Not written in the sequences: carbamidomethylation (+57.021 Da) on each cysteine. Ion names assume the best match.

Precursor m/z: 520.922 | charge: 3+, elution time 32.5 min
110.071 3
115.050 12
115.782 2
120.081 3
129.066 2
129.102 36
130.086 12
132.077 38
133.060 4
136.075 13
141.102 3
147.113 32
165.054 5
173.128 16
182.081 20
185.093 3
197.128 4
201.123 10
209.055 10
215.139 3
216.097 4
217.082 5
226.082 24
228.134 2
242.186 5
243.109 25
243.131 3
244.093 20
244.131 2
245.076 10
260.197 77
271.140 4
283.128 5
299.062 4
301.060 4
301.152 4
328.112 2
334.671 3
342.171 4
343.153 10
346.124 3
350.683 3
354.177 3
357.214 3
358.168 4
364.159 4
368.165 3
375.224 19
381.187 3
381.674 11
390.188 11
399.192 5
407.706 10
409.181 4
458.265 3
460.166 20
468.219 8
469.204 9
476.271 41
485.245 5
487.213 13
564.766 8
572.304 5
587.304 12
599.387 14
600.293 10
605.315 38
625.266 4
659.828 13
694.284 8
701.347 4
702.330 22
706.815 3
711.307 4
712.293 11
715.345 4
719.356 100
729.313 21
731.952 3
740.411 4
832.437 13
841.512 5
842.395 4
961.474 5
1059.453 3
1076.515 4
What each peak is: {"y1": 147.11, "y2": 260.20, "y3": 375.22, "y4": 476.27, "y5": 605.32, "y6": 719.36, "y7": 832.44, "y8": 961.47, "y9": 1076.52, "y10++": 659.83, "b2": 243.11, "b3": 485.25, "b3++": 243.13, "b5": 729.31, "b6": 842.40, "y1-H2O": 129.10, "y1-NH3": 130.09, "y2-H2O": 242.19, "y3-H2O": 357.21, "y4-H2O": 458.27, "y5-H2O": 587.30, "y6-H2O": 701.35, "y6-NH3": 702.33, "y11-NH3++": 715.35, "b2-NH3": 226.08, "b3-NH3": 468.22, "b5-H2O": 711.31, "b5-NH3": 712.29, "internal-NE-CO": 216.10, "internal-TD": 217.08, "internal-IN": 228.13, "internal-NE": 244.09, "internal-DE": 245.08, "internal-ETD-H2O": 328.11, "internal-ETD": 346.12, "internal-NETD": 460.17, "internal-K(+114.04)DE-H2O": 469.20, "internal-K(+114.04)DE": 487.21}
Rank 1: NQK(+114.04)DEINETDLK [0.99]
Modifications: a diglycine remnant of ubiquitin on K3
Molecular formula: C63H105N19O27
Monoisotopic mass: 1559.7427 Da
Bond coverage: 10 of 11
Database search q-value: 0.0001
Precursor neutral mass: 1559.744 Da
Order not fixed by the main ion series: N1-Q2

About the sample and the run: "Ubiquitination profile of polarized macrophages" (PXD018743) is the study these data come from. Sample organism: Mus musculus. Digestion was done with trypsin. These are HCD spectra acquired on Q Exactive.